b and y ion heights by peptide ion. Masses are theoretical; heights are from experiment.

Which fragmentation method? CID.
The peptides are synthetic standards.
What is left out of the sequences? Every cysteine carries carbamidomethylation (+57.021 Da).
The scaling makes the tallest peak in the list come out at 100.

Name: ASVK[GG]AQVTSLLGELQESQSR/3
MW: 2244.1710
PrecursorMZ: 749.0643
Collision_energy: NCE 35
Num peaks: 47
258.145 1 b3
262.151 29 y2
350.193 2 b6^2+
367.675 4 y6^2+
390.210 26 y3
424.217 8 y7^2+
450.251 1 b8^2+
477.242 76 y4
488.738 2 y8^2+
493.767 3 b9^2+
500.283 18 b4
517.249 10 y9^2+
550.309 12 b10^2+
571.320 13 b5
573.791 14 y10^2+
606.284 93 y5
606.851 33 b11^2+
630.333 4 y11^2+
635.362 13 b12^2+
673.849 7 y12^2+
699.378 48 b6
724.373 14 y13^2+
734.343 79 y6
756.425 9 b14^2+
773.907 4 y14^2+
798.447 26 b7
820.454 60 b15^2+
837.936 5 y15^2+
847.427 31 y7
873.455 7 y16^2+
884.976 90 b16^2+
899.495 9 b8
928.492 44 b17^2+
976.469 15 y8
986.527 4 b9
992.521 100 b18^2+
994.524 12 y17^2+
1033.491 61 y9
1036.037 14 b19^2+
1044.058 2 y18^2+
1087.574 2 y19^2+
1099.611 12 b10
1146.575 9 y10
1212.695 14 b11
1269.716 5 b12
1398.759 7 b13
1511.843 4 b14

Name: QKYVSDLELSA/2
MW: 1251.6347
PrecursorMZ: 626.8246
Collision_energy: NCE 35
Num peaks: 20
177.087 2 y2
257.161 1 b2
290.171 13 y3
419.214 11 y4
420.224 6 b3
482.243 14 b8^2+
519.293 27 b4
532.298 14 y5
538.785 41 b9^2+
562.795 1 y10^2+
582.301 100 b10^2+
606.325 8 b5
647.325 5 y6
721.352 7 b6
734.357 27 y7
833.425 5 y8
834.436 14 b7
963.478 31 b8
996.488 11 y9
1076.562 33 b9

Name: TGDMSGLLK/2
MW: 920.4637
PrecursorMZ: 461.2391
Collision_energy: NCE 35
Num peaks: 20
147.113 12 y1
159.076 31 b2
215.655 2 y4^2+
259.171 2 y5^2+
260.197 17 y2
274.103 58 b3
324.691 2 y6^2+
373.281 8 y3
382.205 6 y7^2+
405.144 20 b4
410.715 7 y8^2+
430.302 37 y4
492.176 8 b5
517.334 73 y5
549.197 6 b6
648.375 66 y6
662.281 10 b7
763.402 100 y7
775.365 18 b8
820.423 33 y8

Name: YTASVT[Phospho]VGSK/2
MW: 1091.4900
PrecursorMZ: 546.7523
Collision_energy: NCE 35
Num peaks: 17
234.145 2 y2
265.118 38 b2
291.166 13 y3
336.155 2 b3
379.178 1 y7^2+
390.235 10 y4
414.697 9 y8^2+
423.187 6 b4
465.221 7 y9^2+
522.256 6 b5
571.249 21 y5
670.317 14 y6
757.349 29 y7
802.338 2 b7
828.386 100 y8
929.434 6 y9
946.392 3 b9

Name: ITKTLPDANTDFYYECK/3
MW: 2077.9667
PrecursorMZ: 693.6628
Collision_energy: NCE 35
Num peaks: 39
215.139 2 b2
307.143 16 y2
343.234 8 b3
381.660 1 y5^2+
385.226 2 b7^2+
420.745 2 b8^2+
436.186 18 y3
444.282 9 b4
455.194 12 y6^2+
477.766 12 b9^2+
512.708 5 y7^2+
528.290 31 b10^2+
557.366 51 b5
563.232 8 y8^2+
585.804 42 b11^2+
599.249 59 y4
620.253 11 y9^2+
654.419 1 b6
655.772 5 y10^2+
659.338 11 b12^2+
713.285 1 y11^2+
740.870 21 b13^2+
762.313 100 y5
769.445 14 b7
818.353 4 y13^2+
822.401 13 b14^2+
840.483 18 b8
868.877 6 y14^2+
886.923 15 b15^2+
909.381 47 y6
932.925 15 y15^2+
954.525 18 b9
966.938 8 b16^2+
983.449 6 y16^2+
1024.408 45 y7
1055.573 4 b10
1125.456 11 y8
1170.600 4 b11
1239.499 4 y9

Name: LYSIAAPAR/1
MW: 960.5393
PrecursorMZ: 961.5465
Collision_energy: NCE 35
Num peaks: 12
277.155 8 b2
343.209 100 y3
364.187 22 b3
414.246 75 y4
485.283 71 y5
548.308 18 b5
598.367 84 y6
619.345 31 b6
685.399 78 y7
716.398 12 b7
787.435 10 b8
848.462 31 y8

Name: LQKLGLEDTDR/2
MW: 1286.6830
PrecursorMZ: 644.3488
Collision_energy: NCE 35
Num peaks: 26
242.150 21 b2
290.146 2 y2
318.135 2 y5^2+
327.221 1 b6^2+
370.245 11 b3
374.677 2 y6^2+
391.194 17 y3
403.188 4 y7^2+
459.730 2 y8^2+
483.329 41 b4
499.779 1 b9^2+
506.221 15 y4
523.777 69 y9^2+
540.350 5 b5
557.293 3 b10^2+
587.807 7 y10^2+
635.263 92 y5
653.434 3 b6
748.347 15 y6
782.477 6 b7
805.369 100 y7
897.504 16 b8
918.453 79 y8
998.552 2 b9
1046.548 36 y9
1113.579 13 b10